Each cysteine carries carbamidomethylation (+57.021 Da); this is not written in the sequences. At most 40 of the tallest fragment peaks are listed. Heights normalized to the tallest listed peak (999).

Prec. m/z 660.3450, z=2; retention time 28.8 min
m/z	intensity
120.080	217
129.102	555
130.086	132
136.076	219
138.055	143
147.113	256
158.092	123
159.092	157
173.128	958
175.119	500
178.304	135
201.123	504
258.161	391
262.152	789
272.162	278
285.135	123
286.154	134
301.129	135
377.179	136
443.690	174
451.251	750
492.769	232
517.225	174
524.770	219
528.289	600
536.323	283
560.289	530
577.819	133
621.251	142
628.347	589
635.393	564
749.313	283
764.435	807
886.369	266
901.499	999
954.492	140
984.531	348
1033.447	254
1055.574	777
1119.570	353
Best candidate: TVAM(+15.99)HEVFLTR
Certainty: secure, 99%
PTMs: oxidation on M4
Chemical formula: C58H94N16O17S
Share of listed intensity explained: 69%
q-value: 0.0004
Order taken from the database: T1-V2, F8-T10
Ions assigned:
901.499	y7+
173.128	a2+
764.435	y6+
1055.574	y9-CH4SO+
451.251	y7++
528.289	y9-CH4SO++
628.347	precursor-CH4SO++
635.393	y5+
560.289	y9++
201.123	b2+
175.119	y1+
258.161	y2-H2O+
1119.570	y9+
984.531	y8-CH4SO+
536.323	y4+
272.162	b3+
492.769	y8-CH4SO++
524.770	y8++
120.080	imm F
158.092	y1-NH3+

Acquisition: The sample: organism: Meandrina meandrites; material: coral nubbin (tissue with skeleton). Proteins were proteolysed with trypsin. The instrument was Orbitrap Fusion Lumos.